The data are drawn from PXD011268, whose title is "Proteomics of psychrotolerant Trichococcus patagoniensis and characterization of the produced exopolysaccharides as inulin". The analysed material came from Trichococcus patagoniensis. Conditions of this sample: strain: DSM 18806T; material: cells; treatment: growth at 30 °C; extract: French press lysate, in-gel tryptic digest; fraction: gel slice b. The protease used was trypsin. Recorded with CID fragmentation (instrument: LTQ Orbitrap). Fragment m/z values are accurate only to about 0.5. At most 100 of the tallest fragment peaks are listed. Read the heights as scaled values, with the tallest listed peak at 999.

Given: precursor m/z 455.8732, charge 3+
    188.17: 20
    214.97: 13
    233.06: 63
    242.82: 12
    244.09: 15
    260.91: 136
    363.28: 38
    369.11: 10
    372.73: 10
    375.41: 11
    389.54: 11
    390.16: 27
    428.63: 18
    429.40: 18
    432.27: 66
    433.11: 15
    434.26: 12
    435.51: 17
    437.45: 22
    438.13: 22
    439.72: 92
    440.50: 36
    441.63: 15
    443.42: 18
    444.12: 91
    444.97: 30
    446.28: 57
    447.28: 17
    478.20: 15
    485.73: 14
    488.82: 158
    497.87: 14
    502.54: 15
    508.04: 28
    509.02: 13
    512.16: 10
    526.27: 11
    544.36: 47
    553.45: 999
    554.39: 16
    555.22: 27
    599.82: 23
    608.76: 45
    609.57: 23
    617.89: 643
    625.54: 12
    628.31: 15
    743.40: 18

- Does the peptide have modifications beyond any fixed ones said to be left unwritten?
  The answer is no.

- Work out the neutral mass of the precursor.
  From (m/z − 1.00728) × 3 we get 1364.598 Da.

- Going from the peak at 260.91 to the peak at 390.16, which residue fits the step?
  For a gap of 129.25, the match is glutamate (E), with residue mass 129.04.

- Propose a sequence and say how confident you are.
  MEEINRDDSTR, secure

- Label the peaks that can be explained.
  363.28 [y3]; 432.27 [y7++]; 488.82 [y8++]; 553.45 [y9++]; 617.89 [y10++]; 260.91 [b2]; 390.16 [b3]; 544.36 [y9-H2O++]; 608.76 [y10-H2O++]; 233.06 [a2]

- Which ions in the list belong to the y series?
  y3, y7, y8, y9 and y10.

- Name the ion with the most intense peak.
  The ion at m/z 553.45 is y9++, corresponding to the last 9 residues (EINRDDSTR), charge 2+.

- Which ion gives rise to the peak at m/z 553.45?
  It is y9++ at m/z 553.45: the last 9 residues (EINRDDSTR), charge 2+.